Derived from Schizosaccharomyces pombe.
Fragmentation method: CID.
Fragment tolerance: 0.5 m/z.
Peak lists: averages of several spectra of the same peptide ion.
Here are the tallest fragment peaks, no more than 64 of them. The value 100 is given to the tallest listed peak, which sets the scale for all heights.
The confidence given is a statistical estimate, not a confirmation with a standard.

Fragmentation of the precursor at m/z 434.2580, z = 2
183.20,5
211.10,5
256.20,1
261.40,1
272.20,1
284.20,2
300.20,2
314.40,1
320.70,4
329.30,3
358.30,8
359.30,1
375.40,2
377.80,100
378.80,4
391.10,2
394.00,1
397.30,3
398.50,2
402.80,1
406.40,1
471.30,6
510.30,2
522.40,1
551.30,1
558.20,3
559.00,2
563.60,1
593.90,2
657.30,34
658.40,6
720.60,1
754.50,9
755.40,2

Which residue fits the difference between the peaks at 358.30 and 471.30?
The gap is 113.00, which matches leucine or isoleucine (L/I), residue mass 113.08.

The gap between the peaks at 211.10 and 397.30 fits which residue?
The observed gap, 186.20, agrees with the residue mass of tryptophan (W), 186.08.

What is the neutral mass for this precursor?
866.501 Da = 2 × (m/z − 1.00728).

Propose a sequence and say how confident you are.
{"IPWLPGGK": 0.99}

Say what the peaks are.
358.30 (y4+); 471.30 (y5+); 657.30 (y6+); 329.30 (y6++); 754.50 (y7+); 377.80 (y7++); 211.10 (b2+); 397.30 (b3+); 183.20 (a2+); 359.30 (y4+ isotope); 658.40 (y6+ isotope); 755.40 (y7+ isotope)

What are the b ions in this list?
b2 and b3.

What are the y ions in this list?
y4, y5, y6 and y7.

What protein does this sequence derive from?
Ribosome assembly protein rrb1 (rrb1, Q9P783), residues 73 to 80.